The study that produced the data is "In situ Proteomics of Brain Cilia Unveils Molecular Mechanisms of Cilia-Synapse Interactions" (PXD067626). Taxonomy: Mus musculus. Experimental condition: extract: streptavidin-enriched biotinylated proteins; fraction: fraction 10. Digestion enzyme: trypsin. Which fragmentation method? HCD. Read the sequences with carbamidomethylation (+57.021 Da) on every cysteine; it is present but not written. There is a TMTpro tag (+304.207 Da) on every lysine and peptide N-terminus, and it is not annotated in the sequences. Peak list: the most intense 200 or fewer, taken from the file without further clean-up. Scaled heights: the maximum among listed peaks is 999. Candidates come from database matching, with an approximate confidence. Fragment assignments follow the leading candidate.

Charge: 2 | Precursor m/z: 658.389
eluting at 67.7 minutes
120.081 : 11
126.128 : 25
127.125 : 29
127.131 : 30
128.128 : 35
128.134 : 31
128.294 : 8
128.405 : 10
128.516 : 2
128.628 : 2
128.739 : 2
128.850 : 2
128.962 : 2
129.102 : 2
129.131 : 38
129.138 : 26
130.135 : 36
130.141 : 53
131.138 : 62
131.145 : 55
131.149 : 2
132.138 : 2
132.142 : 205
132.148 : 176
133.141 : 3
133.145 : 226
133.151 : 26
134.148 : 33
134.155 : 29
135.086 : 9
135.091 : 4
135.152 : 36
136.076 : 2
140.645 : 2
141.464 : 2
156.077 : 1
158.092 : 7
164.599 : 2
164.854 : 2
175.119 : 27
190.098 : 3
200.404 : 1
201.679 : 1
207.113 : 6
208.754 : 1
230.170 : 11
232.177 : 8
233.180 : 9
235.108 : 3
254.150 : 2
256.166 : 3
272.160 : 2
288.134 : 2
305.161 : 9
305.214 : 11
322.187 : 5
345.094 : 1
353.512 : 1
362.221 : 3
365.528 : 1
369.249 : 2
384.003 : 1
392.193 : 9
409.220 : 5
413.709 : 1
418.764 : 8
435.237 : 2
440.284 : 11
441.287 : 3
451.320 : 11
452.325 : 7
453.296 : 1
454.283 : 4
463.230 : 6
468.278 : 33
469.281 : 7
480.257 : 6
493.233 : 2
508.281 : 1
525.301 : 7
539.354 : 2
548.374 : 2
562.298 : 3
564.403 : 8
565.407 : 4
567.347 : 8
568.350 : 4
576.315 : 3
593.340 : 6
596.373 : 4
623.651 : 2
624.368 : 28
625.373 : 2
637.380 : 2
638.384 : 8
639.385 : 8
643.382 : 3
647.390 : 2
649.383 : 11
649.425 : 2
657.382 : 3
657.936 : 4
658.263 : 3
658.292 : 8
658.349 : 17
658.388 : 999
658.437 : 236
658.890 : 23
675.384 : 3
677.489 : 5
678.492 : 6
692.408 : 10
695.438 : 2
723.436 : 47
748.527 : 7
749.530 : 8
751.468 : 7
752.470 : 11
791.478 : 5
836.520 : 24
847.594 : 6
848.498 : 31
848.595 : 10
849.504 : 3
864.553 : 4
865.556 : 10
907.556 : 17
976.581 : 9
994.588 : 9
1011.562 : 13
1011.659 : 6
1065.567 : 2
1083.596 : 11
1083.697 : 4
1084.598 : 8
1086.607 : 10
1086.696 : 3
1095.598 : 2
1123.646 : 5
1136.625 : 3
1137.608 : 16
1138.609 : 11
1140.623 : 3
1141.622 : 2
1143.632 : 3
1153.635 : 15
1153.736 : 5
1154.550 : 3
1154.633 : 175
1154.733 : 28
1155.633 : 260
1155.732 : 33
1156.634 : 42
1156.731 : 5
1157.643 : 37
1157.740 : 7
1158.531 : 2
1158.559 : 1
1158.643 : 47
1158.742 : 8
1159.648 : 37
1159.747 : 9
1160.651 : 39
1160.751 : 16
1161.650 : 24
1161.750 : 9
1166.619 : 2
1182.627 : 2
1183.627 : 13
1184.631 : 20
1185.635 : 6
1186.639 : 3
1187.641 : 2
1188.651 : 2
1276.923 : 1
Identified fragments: y1+ at 175.119; y2+ at 322.187; y3+ at 409.220; y4+ at 480.257; y5+ at 593.340; y6+ at 692.408; y7+ at 791.478; y8+ at 848.498; b1+ at 468.278; b2+ at 525.301; b3+ at 624.368; b4+ at 723.436; b5+ at 836.520; b6+ at 907.556; b7+ at 994.588; y1-NH3+ at 158.092; y2-NH3+ at 305.161; y3-NH3+ at 392.193; y4-NH3+ at 463.230; y5-NH3+ at 576.315; y6-NH3+ at 675.384; b7-H2O+ at 976.581; b8-H2O+ at 1123.646; a1+ at 440.284; a3+ at 596.373; a4+ at 695.438; precursor-H2O++ at 649.383; precursor++ at 658.388; internal-IAS-H2O at 254.150; internal-GVV at 256.166; internal-IAS at 272.160; internal-GVVI at 369.249; immonium F at 120.081; immonium Y at 136.076; cleaved tag at 305.214; reporter at 126.128; reporter at 127.125; reporter at 127.131; reporter at 128.128; reporter at 128.134; reporter at 129.131; reporter at 129.138; reporter at 130.135; reporter at 130.141; reporter at 131.138; reporter at 131.145; reporter at 131.149; reporter at 132.138; reporter at 132.142; reporter at 132.148; reporter at 133.141; reporter at 133.145; reporter at 133.151; reporter at 134.148; reporter at 134.155; reporter at 135.152; a1+ M+1 at 441.287; b1+ M+1 at 469.281; b3+ M+1 at 625.373; precursor++ M+1 at 658.890; y8+ M+1 at 849.504
Hits:
1) YGVVIASFR: 99%
Mods: only the fixed ones | Formula: C56[13C]7H99N13[15N]2O15 | Calculated mass: 1314.7621 Da | Share of listed intensity explained: 63% | From protein: Dedicator of cytokinesis protein 4 (Dock4, P59764) | Protein positions: 10-18 | Order not fixed by the main ion series: none